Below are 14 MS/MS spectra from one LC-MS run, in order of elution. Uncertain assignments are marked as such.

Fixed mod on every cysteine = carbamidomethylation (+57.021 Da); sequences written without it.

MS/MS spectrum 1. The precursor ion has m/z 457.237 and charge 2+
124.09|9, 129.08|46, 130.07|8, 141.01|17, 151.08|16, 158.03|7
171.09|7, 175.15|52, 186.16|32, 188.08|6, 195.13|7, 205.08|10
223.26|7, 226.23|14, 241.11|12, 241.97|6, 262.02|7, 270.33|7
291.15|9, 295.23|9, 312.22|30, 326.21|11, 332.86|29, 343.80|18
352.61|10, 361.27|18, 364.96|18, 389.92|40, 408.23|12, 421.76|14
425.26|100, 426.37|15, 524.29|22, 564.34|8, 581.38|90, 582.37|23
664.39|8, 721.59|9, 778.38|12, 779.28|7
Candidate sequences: {"AGGM[Oxidation]GVLHR": "99%"}
Interpreted peaks:
129.08 → b2
175.15 → y1
186.16 → b3
291.15 → y5^2
295.23 → y2-17
312.22 → y2
364.96 → y6^2
408.23 → y3-17
421.76 → y8^2
425.26 → y3
426.37 → y3+i
524.29 → y4
564.34 → y5-17
581.38 → y5
582.37 → y5+i

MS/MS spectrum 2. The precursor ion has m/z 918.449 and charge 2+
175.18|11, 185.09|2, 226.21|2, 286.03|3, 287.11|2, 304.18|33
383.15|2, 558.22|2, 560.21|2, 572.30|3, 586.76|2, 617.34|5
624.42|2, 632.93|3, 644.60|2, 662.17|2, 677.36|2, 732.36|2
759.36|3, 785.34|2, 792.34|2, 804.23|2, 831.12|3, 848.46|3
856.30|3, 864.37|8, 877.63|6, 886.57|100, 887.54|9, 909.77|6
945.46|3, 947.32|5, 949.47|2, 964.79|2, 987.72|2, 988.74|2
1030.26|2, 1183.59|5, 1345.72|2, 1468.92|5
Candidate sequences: {"LATAAGSPSTAM[Oxidation]SVRDER": "90%"}
Interpreted peaks:
175.18 → y1
185.09 → b2
304.18 → y2
572.30 → b7
632.93 → y11^2

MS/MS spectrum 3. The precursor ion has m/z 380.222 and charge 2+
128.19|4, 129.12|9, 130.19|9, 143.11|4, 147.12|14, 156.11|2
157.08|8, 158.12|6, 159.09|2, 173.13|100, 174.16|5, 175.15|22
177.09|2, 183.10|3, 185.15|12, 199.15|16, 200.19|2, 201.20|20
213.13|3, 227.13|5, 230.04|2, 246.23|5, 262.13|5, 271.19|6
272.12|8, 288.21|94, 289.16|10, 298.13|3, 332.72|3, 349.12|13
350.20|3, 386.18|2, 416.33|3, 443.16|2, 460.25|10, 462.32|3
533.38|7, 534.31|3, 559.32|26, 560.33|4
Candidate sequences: {"SLVGDIR": "95%"}
Interpreted peaks:
157.08 → y1-18
173.13 → a2
175.15 → y1
183.10 → b2-18
201.20 → b2
272.12 → a3
288.21 → y2
386.18 → y3-17
460.25 → y4
559.32 → y5
560.33 → y5+i

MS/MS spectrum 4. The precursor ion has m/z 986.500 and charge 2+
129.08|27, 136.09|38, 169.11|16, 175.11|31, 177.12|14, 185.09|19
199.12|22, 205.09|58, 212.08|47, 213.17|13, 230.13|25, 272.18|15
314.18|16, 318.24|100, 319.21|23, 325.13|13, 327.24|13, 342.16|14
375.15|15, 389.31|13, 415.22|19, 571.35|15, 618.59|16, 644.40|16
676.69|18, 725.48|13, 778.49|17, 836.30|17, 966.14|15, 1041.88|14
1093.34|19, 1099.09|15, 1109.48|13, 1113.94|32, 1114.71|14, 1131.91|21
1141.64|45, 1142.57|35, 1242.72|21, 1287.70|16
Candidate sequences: {"GFLVPTDTPGFTANEIHR": "90%"}
Interpreted peaks:
175.11 → y1
177.12 → a2
205.09 → b2
318.24 → b3
389.31 → a4
571.35 → y10^2
778.49 → y14^2
1141.64 → y10
1142.57 → y10+i
1242.72 → y11

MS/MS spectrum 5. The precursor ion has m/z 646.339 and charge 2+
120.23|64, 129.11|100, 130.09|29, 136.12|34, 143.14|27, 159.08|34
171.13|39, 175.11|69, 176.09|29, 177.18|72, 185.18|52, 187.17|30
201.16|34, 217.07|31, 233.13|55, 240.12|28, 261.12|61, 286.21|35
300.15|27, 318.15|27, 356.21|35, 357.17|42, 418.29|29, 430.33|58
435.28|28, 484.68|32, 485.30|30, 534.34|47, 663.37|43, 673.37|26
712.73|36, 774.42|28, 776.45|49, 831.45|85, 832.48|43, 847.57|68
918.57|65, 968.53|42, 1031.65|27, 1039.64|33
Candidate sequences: {"EMLAAIEVPYR": "99%"}
Interpreted peaks:
136.12 → imm. Y
175.11 → y1
233.13 → a2
261.12 → b2
356.21 → b3-18
418.29 → y3-17
435.28 → y3
534.34 → y4
663.37 → y5
776.45 → y6
847.57 → y7
918.57 → y8
1031.65 → y9

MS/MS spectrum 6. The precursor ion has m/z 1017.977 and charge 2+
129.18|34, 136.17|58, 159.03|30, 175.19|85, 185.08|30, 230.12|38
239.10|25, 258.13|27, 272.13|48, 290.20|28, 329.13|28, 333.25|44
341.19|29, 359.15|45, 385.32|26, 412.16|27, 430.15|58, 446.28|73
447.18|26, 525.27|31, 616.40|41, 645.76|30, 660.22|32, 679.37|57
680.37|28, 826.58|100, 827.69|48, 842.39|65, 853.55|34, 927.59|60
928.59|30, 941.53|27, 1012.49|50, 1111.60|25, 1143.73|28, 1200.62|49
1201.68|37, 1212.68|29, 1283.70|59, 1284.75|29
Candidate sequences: {"AAYEM[Oxidation]GIATVAVYPYEDR": "99%"}
Interpreted peaks:
136.17 → imm. Y
175.19 → y1
290.20 → y2
679.37 → y5
680.37 → y5+i
842.39 → y6
941.53 → y7
1012.49 → y8
1111.60 → y9
1212.68 → y10
1283.70 → y11
1284.75 → y11+i

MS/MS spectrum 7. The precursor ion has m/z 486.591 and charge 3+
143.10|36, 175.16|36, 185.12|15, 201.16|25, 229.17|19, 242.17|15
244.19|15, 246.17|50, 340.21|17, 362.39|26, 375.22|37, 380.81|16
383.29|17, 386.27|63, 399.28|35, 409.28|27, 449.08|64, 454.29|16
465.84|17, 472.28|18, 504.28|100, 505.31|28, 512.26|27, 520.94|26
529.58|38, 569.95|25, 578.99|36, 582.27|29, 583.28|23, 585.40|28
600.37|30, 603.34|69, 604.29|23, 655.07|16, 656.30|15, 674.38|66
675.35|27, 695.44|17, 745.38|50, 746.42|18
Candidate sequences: {"QSLEAALAAVEEAR": "99%"}
Interpreted peaks:
175.16 → y1
229.17 → y2-17
246.17 → y2
375.22 → y3
504.28 → y4
505.31 → y4+i
512.26 → b5-17
582.27 → b6-18
600.37 → b6
603.34 → y5
604.29 → y5+i
674.38 → y6
675.35 → y6+i
695.44 → b7-18
745.38 → y7
746.42 → y7+i

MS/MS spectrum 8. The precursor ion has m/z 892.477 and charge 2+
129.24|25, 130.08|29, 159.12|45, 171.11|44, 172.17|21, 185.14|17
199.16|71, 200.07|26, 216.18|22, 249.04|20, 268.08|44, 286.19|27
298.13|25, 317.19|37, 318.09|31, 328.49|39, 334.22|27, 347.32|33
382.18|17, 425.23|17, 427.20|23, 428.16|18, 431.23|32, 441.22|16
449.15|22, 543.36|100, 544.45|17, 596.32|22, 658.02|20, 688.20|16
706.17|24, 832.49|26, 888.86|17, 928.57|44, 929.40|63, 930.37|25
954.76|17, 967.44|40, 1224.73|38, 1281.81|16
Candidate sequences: {"VVLDITSKPPGTIEWE": "90%"}
Interpreted peaks:
130.08 → y1-18
159.12 → imm. W
171.11 → a2
199.16 → b2
334.22 → y2
427.20 → b4
928.57 → y8

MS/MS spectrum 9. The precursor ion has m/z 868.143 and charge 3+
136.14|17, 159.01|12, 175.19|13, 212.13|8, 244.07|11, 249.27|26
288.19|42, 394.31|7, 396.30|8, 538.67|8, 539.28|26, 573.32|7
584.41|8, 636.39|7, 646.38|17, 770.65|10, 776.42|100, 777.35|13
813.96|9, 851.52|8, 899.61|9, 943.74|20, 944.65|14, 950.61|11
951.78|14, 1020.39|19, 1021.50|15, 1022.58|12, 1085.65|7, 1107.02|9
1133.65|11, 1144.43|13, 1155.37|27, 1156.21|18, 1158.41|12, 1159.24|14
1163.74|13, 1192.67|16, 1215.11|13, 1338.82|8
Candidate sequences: {"YIPNLVPRPFTLDRDFIQEIR": "90%"}
Interpreted peaks:
136.14 → imm. Y
175.19 → y1
249.27 → a2
288.19 → y2
539.28 → y8^2
573.32 → a5
584.41 → b5-17
776.42 → y19^3
813.96 → y20^3
899.61 → b15^2
951.78 → y15^2
1158.41 → b19^2
1163.74 → y19^2
1215.11 → b20^2

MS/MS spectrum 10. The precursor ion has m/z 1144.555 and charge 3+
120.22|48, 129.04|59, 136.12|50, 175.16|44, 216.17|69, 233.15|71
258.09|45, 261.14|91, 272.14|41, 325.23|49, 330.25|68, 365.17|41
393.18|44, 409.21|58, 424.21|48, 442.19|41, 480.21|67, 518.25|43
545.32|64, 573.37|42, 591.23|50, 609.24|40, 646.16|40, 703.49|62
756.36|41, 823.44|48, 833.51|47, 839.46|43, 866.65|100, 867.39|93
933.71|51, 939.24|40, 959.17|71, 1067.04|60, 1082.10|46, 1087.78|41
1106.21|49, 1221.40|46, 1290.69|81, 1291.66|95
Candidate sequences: {"FLSQNMM[Oxidation]AAEQFTGQPGSTVPLKETIEAFDK": "60%", "FLSQNM[Oxidation]MAAEQFTGQPGSTVPLKETIEAFDK": "30%"}
The doubt is over which residue is modified.
Interpreted peaks (best match):
120.22 → imm. F
233.15 → a2
261.14 → b2
409.21 → y3
480.21 → y4
609.24 → y5
823.44 → y7
866.65 → y16^2
959.17 → y18^2
1290.69 → y11

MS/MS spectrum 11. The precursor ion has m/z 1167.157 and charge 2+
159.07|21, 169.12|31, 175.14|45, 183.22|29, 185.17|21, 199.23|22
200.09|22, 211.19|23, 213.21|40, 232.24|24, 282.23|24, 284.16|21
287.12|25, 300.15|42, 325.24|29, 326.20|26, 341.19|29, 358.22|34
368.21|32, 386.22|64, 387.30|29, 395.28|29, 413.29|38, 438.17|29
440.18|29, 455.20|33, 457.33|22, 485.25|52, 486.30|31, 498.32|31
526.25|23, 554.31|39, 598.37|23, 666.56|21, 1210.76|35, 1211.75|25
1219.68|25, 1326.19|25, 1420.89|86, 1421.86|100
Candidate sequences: {"GGGDVVIESVPLPVLQTGEVLVR": "90%"}
Interpreted peaks:
175.14 → y1
287.12 → b4
358.22 → a5
368.21 → b5-18
386.22 → b5
387.30 → y3
457.33 → a6
485.25 → b6
598.37 → b7
1210.76 → y11
1211.75 → y11+i
1420.89 → y13

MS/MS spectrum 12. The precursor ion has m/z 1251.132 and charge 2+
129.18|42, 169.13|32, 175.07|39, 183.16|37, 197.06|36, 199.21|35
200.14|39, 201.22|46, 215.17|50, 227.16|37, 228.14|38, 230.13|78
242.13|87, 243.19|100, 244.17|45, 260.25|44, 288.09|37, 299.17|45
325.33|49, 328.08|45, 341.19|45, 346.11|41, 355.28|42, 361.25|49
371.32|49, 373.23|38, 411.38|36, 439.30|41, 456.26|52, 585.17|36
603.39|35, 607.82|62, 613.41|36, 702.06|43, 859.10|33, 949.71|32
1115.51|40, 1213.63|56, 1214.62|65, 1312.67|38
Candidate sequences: {"WTAQFEHTLVVTEDGAEILTQL": "60%"}
Interpreted peaks:
242.13 → y2-18
260.25 → y2 or a2
288.09 → b2
341.19 → b3-18
361.25 → y3
1213.63 → b10
1312.67 → b11

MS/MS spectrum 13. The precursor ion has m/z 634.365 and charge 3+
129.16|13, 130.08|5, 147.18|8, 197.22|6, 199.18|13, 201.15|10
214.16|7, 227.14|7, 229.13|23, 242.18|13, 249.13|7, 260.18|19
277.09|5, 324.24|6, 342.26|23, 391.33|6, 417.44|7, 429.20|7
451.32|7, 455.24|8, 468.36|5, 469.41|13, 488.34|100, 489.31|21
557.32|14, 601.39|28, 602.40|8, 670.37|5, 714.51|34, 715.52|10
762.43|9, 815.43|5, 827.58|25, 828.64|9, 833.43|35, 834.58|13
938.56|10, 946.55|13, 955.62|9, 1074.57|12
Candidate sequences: {"FEKLDEALQIILPMLK": "99%"}
Interpreted peaks:
129.16 → y1-18
147.18 → y1
242.18 → y2-18
249.13 → a2
260.18 → y2
277.09 → b2
391.33 → y3
417.44 → b7^2
488.34 → y4
489.31 → y4+i
601.39 → y5
602.40 → y5+i
714.51 → y6
715.52 → y6+i
762.43 → b6
815.43 → b7-18
827.58 → y7
828.64 → y7+i
833.43 → b7
834.58 → b7+i
938.56 → y8-17
946.55 → b8
955.62 → y8
1074.57 → b9

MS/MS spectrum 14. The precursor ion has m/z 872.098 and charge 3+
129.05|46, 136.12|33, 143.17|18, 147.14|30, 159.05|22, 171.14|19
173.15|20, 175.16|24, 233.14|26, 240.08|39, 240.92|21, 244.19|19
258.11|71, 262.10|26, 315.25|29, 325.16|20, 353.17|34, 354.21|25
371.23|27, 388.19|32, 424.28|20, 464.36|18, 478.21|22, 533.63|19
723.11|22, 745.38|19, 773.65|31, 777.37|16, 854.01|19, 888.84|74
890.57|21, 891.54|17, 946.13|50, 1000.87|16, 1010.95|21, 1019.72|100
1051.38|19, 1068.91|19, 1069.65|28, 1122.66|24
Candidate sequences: {"AAGDYVFDTETGPVSLLDLFDGRR": "90%"}
Interpreted peaks:
136.12 → imm. Y
143.17 → b2
175.16 → y1
315.25 → b4
371.23 → y3-17
388.19 → y3
478.21 → b5
723.11 → y13^2
745.38 → y6-18
773.65 → y14^2
888.84 → y16^2
946.13 → y17^2
1019.72 → y18^2
1051.38 → b10-18
1068.91 → y19^2

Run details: Organism(s): Mycolicibacterium smegmatis. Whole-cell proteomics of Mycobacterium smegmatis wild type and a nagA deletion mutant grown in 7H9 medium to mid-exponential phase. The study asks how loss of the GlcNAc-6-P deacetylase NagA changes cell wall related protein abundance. The sample: material: whole cells; medium: Middlebrook 7H9; time: mid-exponential phase (OD600 0.8); genotype: wild type. Proteins were proteolysed with trypsin. Instrument used: Orbitrap Fusion. Fragments were measured at unit resolution, so match them within 0.5 m/z.